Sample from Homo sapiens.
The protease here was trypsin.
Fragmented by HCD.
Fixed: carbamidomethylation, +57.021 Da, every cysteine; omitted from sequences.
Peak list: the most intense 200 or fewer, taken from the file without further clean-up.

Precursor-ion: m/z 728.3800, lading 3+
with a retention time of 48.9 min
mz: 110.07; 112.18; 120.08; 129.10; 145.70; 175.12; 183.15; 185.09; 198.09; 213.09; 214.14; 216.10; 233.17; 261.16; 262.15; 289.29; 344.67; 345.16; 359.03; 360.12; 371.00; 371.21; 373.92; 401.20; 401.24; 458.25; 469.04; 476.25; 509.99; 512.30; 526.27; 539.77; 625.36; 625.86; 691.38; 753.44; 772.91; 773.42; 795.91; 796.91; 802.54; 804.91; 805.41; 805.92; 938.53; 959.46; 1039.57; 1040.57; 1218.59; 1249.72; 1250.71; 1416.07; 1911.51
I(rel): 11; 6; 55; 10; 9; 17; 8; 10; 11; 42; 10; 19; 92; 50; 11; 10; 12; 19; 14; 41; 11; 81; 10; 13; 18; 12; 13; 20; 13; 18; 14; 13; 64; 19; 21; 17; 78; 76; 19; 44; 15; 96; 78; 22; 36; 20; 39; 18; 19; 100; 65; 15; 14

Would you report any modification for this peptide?
Yes, the peptide carries oxidation on M8.

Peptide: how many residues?
19 amino acid residues.

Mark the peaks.
175.12 [y1 +R] | 262.15 [y2 +S] | 512.30 [y4 +HL] | 753.44 [y6 +QL] | 938.53 [y8 +NA] | 1039.57 [y9 +T] | 1249.72 [y11 +PL] | 625.36 [y11++] | 804.91 [y14++ +PDM(+15.99)] | 261.16 [b2 +IF] | 476.25 [b4 +NT] | 772.91 [y14-CH4SO++] | 795.91 [y14-H2O++] | 458.25 [b4-H2O] | 233.17 [a2] | 185.09 [int. PD-CO] | 198.09 [int. NT-H2O] | 213.09 [int. PD] | 216.10 [int. NT] | 360.12 [int. PDM(+15.99)] | 110.07 [imm H] | 120.08 [imm F] | 625.86 [y11++ iso1] | 773.42 [y14-CH4SO++ iso1] | 1040.57 [y9 iso1] | 1250.71 [y11 iso1]

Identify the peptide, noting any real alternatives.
{"IFNTVPDM(+15.99)PLTNAQLHLSR": 0.90}